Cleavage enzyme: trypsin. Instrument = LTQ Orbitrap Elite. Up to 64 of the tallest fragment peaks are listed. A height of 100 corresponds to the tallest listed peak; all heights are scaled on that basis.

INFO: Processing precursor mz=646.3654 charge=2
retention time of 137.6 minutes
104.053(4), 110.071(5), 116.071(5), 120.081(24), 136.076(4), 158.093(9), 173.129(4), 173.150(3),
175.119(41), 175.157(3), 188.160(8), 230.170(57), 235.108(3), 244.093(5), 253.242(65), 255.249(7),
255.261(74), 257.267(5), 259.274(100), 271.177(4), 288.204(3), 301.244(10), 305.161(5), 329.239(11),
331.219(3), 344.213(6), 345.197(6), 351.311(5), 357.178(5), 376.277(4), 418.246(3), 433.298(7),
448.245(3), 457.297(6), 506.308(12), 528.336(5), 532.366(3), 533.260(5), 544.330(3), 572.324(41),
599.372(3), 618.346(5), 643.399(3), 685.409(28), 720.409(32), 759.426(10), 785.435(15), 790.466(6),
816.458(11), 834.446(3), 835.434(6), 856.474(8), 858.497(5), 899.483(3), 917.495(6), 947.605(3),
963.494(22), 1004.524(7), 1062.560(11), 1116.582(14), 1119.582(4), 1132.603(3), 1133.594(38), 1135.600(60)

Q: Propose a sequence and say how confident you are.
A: [TMT6plex]-VQDLMTSLR
Probability: 99%

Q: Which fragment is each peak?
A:
175.119  y1
288.204  y2
720.409  y6
835.434  y7
963.494  y8
329.239  b1
457.297  b2
572.324  b3
685.409  b4
917.495  b6
1004.524  b7
158.093  y1-NH3
271.177  y2-NH3
899.483  b6-H2O
301.244  a1
544.330  a3
357.178  int. QDL
104.053  immonium M
230.170  intact tag